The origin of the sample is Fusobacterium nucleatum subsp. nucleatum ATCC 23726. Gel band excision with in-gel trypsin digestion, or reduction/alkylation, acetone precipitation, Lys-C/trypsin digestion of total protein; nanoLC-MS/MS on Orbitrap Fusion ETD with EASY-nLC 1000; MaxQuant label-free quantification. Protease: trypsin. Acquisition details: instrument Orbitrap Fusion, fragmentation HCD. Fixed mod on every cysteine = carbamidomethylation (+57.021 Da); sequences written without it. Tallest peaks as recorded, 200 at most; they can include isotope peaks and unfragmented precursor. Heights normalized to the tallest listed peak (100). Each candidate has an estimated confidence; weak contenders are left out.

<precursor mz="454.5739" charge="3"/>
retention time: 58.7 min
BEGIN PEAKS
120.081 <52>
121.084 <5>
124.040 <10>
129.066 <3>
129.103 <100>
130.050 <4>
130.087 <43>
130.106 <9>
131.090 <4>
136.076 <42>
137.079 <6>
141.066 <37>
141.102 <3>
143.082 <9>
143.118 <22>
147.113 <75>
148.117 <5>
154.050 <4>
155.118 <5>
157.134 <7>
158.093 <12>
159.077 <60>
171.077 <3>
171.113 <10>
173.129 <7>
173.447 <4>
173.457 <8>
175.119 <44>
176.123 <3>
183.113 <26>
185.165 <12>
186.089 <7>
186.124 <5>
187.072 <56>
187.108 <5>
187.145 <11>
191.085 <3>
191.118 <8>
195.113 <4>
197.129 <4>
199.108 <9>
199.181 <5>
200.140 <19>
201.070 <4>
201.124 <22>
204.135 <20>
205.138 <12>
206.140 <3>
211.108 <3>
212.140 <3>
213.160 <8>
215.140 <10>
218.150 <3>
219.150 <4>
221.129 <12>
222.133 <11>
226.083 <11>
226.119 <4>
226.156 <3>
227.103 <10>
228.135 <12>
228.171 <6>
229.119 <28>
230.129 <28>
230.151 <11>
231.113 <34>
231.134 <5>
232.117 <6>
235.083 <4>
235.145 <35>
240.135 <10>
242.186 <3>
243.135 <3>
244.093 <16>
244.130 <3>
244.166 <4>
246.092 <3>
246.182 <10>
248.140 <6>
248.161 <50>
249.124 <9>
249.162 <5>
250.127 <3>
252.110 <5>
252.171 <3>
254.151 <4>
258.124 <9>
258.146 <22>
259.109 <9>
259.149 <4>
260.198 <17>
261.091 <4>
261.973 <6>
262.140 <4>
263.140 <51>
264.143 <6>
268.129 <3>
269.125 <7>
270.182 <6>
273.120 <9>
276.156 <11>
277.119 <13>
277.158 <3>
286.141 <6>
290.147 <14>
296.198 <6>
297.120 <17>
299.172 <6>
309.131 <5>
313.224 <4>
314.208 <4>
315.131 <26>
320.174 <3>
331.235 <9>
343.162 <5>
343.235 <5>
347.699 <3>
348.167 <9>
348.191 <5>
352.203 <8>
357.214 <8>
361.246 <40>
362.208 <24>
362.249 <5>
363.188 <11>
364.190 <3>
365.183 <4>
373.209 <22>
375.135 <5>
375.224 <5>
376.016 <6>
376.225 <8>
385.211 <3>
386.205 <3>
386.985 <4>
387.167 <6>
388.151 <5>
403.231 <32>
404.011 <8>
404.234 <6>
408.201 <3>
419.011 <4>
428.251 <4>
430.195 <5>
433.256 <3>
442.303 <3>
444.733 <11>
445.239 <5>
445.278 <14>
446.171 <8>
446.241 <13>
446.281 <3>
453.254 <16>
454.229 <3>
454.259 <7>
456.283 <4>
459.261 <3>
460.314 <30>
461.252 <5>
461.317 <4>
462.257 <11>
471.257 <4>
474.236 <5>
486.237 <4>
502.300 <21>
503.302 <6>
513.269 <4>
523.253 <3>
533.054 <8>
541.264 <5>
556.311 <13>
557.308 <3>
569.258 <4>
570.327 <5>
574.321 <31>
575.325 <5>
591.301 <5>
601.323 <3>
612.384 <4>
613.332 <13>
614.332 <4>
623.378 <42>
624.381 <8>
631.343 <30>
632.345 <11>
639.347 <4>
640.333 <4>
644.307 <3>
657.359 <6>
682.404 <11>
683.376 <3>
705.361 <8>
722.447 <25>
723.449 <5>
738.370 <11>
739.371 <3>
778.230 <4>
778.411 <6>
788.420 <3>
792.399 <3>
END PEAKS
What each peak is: 147.113 [y1 +K] | 260.198 [y2 +I] | 331.235 [y3 +A] | 445.278 [y4 +N] | 574.321 [y5 +E] | 705.361 [y6 +M] | 792.399 [y7 +S] | 228.171 [b2 +VK] | 456.283 [b4 +LD] | 570.327 [b5 +N] | 657.359 [b6 +S] | 129.103 [y1-H2O] | 130.087 [y1-NH3] | 242.186 [y2-H2O] | 313.224 [y3-H2O] | 314.208 [y3-NH3] | 428.251 [y4-NH3] | 556.311 [y5-H2O] | 639.347 [b6-H2O] | 640.333 [b6-NH3] | 320.174 [b6-H2O^2] | 130.106 [y1-H2O M+1] | 131.090 [y1-NH3 M+1] | 148.117 [y1 M+1] | 446.281 [y4 M+1] | 575.325 [y5 M+1]
Suggested sequence: VKLDNSMENAIK (confidence 90%)
PTMs: none | Chemical formula: C57H100N16O20S | Mass error: -1.6 ppm | Matched intensity: 17% | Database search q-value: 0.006 | Organism: Fusobacterium nucleatum | Precursor neutral mass: 1360.700 Da | Order not shown by the fragments: V1-K2, L3-D4